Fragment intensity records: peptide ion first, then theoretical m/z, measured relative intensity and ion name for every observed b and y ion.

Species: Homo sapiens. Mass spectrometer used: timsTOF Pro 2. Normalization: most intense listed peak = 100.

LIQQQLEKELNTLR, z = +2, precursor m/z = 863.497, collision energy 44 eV
355.234 [59.3] "b(3)"
483.293 [44.5] "b(4)"
503.294 [100.0] "y(4)"
611.351 [62.1] "b(5)"
616.378 [57.1] "y(5)"
724.435 [33.0] "b(6)"
745.420 [56.1] "y(6)"
853.478 [48.3] "b(7)"
873.515 [43.9] "y(7)"
1002.558 [98.3] "y(8)"
1115.642 [57.1] "y(9)"
1243.700 [32.4] "y(10)"
1371.759 [11.5] "y(11)"
1499.818 [44.5] "y(12)"

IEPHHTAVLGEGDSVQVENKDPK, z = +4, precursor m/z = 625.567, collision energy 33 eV
243.134 [45.1] "b(2)"
244.166 [43.6] "y(2)"
359.193 [52.0] "y(3)"
393.698 [66.7] "b(7)^2"
528.285 [53.9] "b(10)^2"
572.304 [69.1] "y(10)^2"
658.328 [81.4] "y(12)^2"
715.352 [56.4] "b(6)"
730.373 [62.7] "y(6)"
751.360 [100.0] "y(14)^2"
786.389 [52.4] "b(7)"
807.902 [69.6] "y(15)^2"
829.441 [44.1] "y(7)"
857.436 [50.0] "y(16)^2"
885.444 [51.5] "b(17)^2"
885.458 [25.0] "b(8)"
949.966 [75.5] "b(18)^2"
957.500 [26.0] "y(8)"
998.542 [51.5] "b(9)"
1056.568 [39.2] "y(9)"
1184.606 [71.6] "b(11)"
1315.649 [47.1] "y(12)"

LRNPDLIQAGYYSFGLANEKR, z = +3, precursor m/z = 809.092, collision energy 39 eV
303.214 [54.2] "y(2)"
394.225 [79.0] "y(7)^2"
467.759 [51.2] "y(8)^2"
511.275 [67.3] "y(9)^2"
511.293 [52.2] "b(9)^2"
539.804 [60.5] "b(10)^2"
546.299 [48.3] "y(4)"
592.807 [47.8] "y(10)^2"
596.315 [17.1] "b(5)"
617.337 [69.8] "y(5)"
621.336 [45.4] "b(11)^2"
674.338 [71.7] "y(11)^2"
702.849 [51.2] "y(12)^2"
702.867 [24.9] "b(12)^2"
709.399 [48.3] "b(6)"
730.421 [71.7] "y(6)"
738.367 [33.7] "y(13)^2"
746.383 [65.4] "b(13)^2"
787.442 [52.7] "y(7)"
822.483 [72.7] "b(7)"
904.970 [55.6] "b(16)^2"
915.481 [56.1] "y(16)^2"
934.510 [55.1] "y(8)"
950.542 [36.1] "b(8)"
1021.521 [16.6] "y(18)^2"
1021.543 [71.2] "y(9)"
1021.579 [100.0] "b(9)"
1078.600 [84.4] "b(10)"
1184.606 [62.5] "y(10)"
1241.664 [28.8] "b(11)"
1404.691 [28.3] "y(12)"
1404.727 [69.8] "b(12)"

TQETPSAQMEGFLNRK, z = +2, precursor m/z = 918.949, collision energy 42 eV
359.156 [77.1] "b(3)"
417.257 [61.7] "y(3)"
460.204 [100.0] "b(4)"
557.257 [81.2] "b(5)"
644.289 [90.9] "b(6)"
974.425 [16.0] "b(9)"
994.514 [48.0] "y(8)"
1122.572 [81.2] "y(9)"
1307.557 [12.0] "b(12)"

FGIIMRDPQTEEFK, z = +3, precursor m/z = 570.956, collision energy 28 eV
318.181 [35.3] "b(3)"
439.716 [10.6] "y(7)^2"
497.230 [45.9] "y(8)^2"
552.266 [26.9] "y(4)"
575.280 [31.4] "y(9)^2"
640.801 [57.2] "y(10)^2"
653.314 [37.5] "y(5)"
697.343 [100.0] "y(11)^2"
753.885 [91.2] "y(12)^2"
782.395 [45.2] "y(13)^2"
782.877 [9.2] "b(13)^2"
833.434 [73.5] "b(7)"
878.425 [56.2] "y(7)"
993.452 [28.6] "y(8)"

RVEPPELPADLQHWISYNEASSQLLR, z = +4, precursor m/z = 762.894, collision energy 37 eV
354.687 [37.7] "b(6)^2"
385.219 [30.6] "b(3)"
401.287 [17.7] "y(3)"
482.272 [25.7] "b(4)"
495.274 [38.6] "b(9)^2"
529.346 [26.6] "y(4)"
616.378 [62.8] "y(5)"
634.318 [38.3] "y(11)^2"
703.410 [100.0] "y(6)"
708.367 [38.6] "b(6)"
741.889 [37.1] "b(13)^2"
774.447 [34.0] "y(7)"
821.452 [68.0] "b(7)"
834.928 [40.6] "b(14)^2"
891.470 [60.8] "b(15)^2"
903.489 [35.1] "y(8)"
934.986 [28.6] "b(16)^2"
973.000 [18.3] "y(16)^2"
989.541 [10.0] "b(9)"
1017.532 [44.3] "y(9)"
1066.032 [34.6] "y(18)^2"
1073.539 [32.6] "b(18)^2"
1104.568 [34.9] "b(10)"
1114.558 [35.1] "y(19)^2"
1138.061 [24.3] "b(19)^2"
1173.579 [27.1] "b(20)^2"
1180.596 [37.1] "y(10)"
1217.095 [36.6] "b(21)^2"
1217.652 [36.9] "b(11)"
1267.628 [16.0] "y(11)"
1345.711 [26.9] "b(12)"
1380.712 [32.0] "y(12)"
1381.183 [34.0] "b(24)^2"

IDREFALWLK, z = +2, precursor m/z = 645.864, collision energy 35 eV
260.197 [76.7] "y(2)"
446.276 [73.8] "y(3)"
514.262 [65.3] "b(4)"
559.360 [27.2] "y(4)"
661.330 [45.6] "b(5)"
732.367 [42.6] "b(6)"
845.452 [100.0] "b(7)"
1031.531 [60.9] "b(8)"
1144.615 [53.0] "b(9)"

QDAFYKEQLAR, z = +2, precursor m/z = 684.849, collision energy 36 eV
244.093 [40.8] "b(2)"
315.130 [69.0] "b(3)"
462.198 [93.0] "b(4)"
487.299 [68.3] "y(4)"
616.341 [72.6] "y(5)"
625.262 [59.9] "b(5)"
744.436 [14.8] "y(6)"
907.500 [40.8] "y(7)"
1054.568 [100.0] "y(8)"
1125.605 [62.7] "y(9)"
1240.632 [6.3] "y(10)"

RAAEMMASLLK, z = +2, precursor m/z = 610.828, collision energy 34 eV
260.197 [100.0] "y(2)"
373.281 [23.2] "y(3)"
460.313 [65.9] "y(4)"
690.306 [7.4] "b(6)"
761.343 [23.2] "b(7)"
848.375 [36.5] "b(8)"
922.474 [39.1] "y(8)"
961.459 [63.8] "b(9)"

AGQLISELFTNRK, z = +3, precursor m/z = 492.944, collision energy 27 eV
259.656 [38.4] "y(4)^2"
370.208 [35.4] "b(4)"
389.732 [42.2] "y(6)^2"
454.253 [39.2] "y(7)^2"
497.769 [47.1] "y(8)^2"
518.305 [36.5] "y(4)"
554.311 [73.3] "y(9)^2"
610.854 [83.1] "y(10)^2"
665.373 [100.0] "y(5)"
665.859 [46.9] "b(12)^2"
674.883 [53.1] "y(11)^2"
703.394 [61.9] "y(12)^2"
778.457 [21.0] "y(6)"
812.451 [25.1] "b(8)"
907.500 [26.1] "y(7)"
994.532 [42.5] "y(8)"
1107.616 [17.4] "y(9)"